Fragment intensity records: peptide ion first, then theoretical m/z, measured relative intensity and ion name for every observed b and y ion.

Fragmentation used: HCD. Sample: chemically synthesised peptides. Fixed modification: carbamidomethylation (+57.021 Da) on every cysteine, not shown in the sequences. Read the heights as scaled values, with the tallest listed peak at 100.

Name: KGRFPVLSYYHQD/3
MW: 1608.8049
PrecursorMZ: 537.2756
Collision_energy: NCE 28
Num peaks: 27
134.045 9 y1
262.103 34 y2
293.677 11 b5^2
342.225 1 b3
343.211 82 b6^2
363.148 7 y5^2
399.162 30 y3
399.753 98 b7^2
406.664 10 y6^2
443.269 23 b8^2
463.206 12 y7^2
489.293 4 b4
524.801 15 b9^2
561.267 2 y9^2
562.226 38 y4
606.332 17 b10^2
674.862 60 b11^2
685.414 30 b6
712.852 2 y11^2
725.289 31 y5
741.362 37 y12^2
798.498 12 b7
812.321 100 y6
925.405 38 y7
1024.473 2 y8
1048.594 2 b9
1211.657 5 b10

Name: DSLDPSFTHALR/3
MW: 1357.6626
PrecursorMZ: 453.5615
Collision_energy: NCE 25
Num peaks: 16
175.119 2 y1
203.066 12 b2
288.203 1 y2
316.150 3 b3
359.240 3 y3
372.711 2 y6^2
416.227 6 y7^2
431.177 3 b4
464.754 100 y8^2
496.299 5 y4
522.267 31 y9^2
578.809 9 y10^2
597.347 6 y5
744.415 5 y6
831.447 5 y7
928.500 3 y8

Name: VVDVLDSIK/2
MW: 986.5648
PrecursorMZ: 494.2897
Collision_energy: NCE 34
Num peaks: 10
147.113 6 y1
199.144 24 b2
260.197 5 y2
314.171 12 b3
347.229 16 y3
462.256 14 y4
575.340 18 y5
674.408 17 y6
789.435 100 y7
888.504 21 y8

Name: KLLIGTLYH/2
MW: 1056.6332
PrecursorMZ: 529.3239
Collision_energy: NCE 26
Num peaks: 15
156.077 75 y1
242.186 20 b2
319.140 21 y2
355.270 20 b3
432.224 4 y3
468.354 23 b4
525.376 3 b5
533.272 6 y4
590.293 64 y5
626.424 5 b6
703.377 50 y6
739.508 12 b7
816.461 100 y7
902.571 46 b8
929.545 56 y8

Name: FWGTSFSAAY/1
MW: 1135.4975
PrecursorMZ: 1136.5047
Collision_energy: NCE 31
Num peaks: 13
182.081 19 y1
253.118 17 y2
324.155 5 y3
334.155 100 b2
391.176 34 b3
492.224 23 b4
558.256 7 y5
579.256 19 b5
645.288 7 y6
726.325 15 b6
813.357 4 b7
884.394 9 b8
955.431 7 b9

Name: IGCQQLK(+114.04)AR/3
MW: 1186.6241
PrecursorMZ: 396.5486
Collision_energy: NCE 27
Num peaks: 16
171.113 11 b2
175.119 17 y1
244.651 2 y3^2
246.156 55 y2
301.193 6 y4^2
331.143 11 b3
429.251 5 y6^2
459.202 13 b4
488.294 100 y3
509.267 31 y7^2
537.777 26 y8^2
587.261 19 b5
601.378 48 y4
700.345 2 b6
729.437 28 y5
857.495 22 y6

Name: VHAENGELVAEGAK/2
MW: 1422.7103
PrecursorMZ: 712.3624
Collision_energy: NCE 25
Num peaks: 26
147.113 4 y1
218.150 2 y2
237.135 100 b2
275.171 12 y3
308.172 28 b3
404.214 6 y4
437.214 13 b4
475.251 13 y5
551.257 8 b5
574.320 5 y6
603.791 1 b12^2
608.279 2 b6
662.828 82 y13^2
687.404 7 y7
737.321 5 b7
816.446 2 y8
850.405 5 b8
873.468 10 y9
949.474 8 b9
987.511 14 y10
1020.511 3 b10
1116.553 22 y11
1149.553 5 b11
1187.590 86 y12
1206.575 1 b12
1277.612 3 b13

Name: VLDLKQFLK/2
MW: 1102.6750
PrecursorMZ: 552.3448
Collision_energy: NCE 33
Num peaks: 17
147.113 27 y1
213.160 24 b2
260.197 10 y2
328.187 26 b3
388.755 18 y6^2
407.265 10 y3
441.271 2 b4
446.269 25 y7^2
502.811 53 y8^2
535.324 18 y4
663.419 26 y5
697.424 6 b6
776.503 28 y6
844.493 9 b7
891.530 100 y7
957.577 5 b8
1004.614 17 y8